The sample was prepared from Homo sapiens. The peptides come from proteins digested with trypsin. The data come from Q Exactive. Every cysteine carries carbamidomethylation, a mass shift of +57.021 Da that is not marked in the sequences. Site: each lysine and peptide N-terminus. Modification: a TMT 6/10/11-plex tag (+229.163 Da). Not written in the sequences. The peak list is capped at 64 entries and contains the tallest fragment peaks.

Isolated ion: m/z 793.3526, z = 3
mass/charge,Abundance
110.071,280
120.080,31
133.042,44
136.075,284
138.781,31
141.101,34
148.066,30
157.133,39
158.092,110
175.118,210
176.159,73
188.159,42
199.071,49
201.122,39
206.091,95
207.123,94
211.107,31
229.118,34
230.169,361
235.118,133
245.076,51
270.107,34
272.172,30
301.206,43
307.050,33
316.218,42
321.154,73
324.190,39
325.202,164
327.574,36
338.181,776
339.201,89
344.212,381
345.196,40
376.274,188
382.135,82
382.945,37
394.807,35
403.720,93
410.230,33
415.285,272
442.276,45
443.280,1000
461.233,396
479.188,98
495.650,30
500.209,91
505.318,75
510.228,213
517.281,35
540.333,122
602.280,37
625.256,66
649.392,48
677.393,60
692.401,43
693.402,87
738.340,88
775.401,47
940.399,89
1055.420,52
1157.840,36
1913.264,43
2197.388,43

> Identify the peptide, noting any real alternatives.
NVPHEDICEDSDIDGDYR
Match probability: 0.99

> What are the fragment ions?
imm. H: 110.071
imm. C(cam): 133.042
imm. Y: 136.075
y1-NH3: 158.092
y1: 175.118
int. DI-CO: 201.122
int. PH-CO: 207.123
int. DI: 229.118
whole tag: 230.169
int. PH: 235.118
int. ED: 245.076
a1: 316.218
y2-NH3: 321.154
y2: 338.181
b4(2+): 339.201
b1: 344.212
int. HED: 382.135
b5(2+): 403.720
a2: 415.285
b2: 443.280
b6(2+): 461.233
int. PHED: 479.188
y4: 510.228
b3: 540.333
y5: 625.256
a4: 649.392
b4: 677.393
y6: 738.340
y8: 940.399
y9: 1055.420

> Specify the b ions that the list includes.
b1, b2, b3, b4, b5 and b6.

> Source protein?
Importin subunit alpha-3 (KPNA4, O00629), residues 50 to 67.